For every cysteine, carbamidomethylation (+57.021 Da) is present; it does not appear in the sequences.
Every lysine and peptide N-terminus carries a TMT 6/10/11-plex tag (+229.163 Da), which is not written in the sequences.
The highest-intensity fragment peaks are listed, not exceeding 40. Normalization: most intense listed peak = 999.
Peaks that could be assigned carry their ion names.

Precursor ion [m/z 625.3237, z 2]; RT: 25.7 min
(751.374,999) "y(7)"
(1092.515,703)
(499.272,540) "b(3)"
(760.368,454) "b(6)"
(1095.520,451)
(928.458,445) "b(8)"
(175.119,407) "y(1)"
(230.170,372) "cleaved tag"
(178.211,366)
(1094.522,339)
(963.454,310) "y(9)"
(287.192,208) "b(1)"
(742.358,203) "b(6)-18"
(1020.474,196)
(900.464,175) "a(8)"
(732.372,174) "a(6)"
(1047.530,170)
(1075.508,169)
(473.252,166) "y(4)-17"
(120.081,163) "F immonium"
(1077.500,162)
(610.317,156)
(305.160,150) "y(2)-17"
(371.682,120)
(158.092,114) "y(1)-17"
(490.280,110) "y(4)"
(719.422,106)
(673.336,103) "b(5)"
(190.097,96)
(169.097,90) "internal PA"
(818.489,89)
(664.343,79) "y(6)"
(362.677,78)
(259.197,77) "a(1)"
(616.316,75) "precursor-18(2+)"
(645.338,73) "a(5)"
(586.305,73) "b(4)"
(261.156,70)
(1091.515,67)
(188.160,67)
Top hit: GPDSSSPAFR [high, 99%]
Backbone bonds with an ion: 7 of 9 | Source protein: Thrombospondin 1 (THBS1, A0ABI7YQD1) | Position in protein: 51-60 | Precursor neutral mass: 1248.633 Da | Order not shown by the fragments: P2-D3, P7-A8

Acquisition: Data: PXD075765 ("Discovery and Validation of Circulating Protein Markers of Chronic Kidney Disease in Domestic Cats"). Sampled organism(s): Felis catus. The study sought serum protein biomarkers for early detection of chronic kidney disease in domestic cats. Serum from cats with chronic kidney disease and healthy control cats was profiled by shotgun proteomics in two independent cohorts. Protease: trypsin. Analysis was carried out on Orbitrap Fusion Lumos.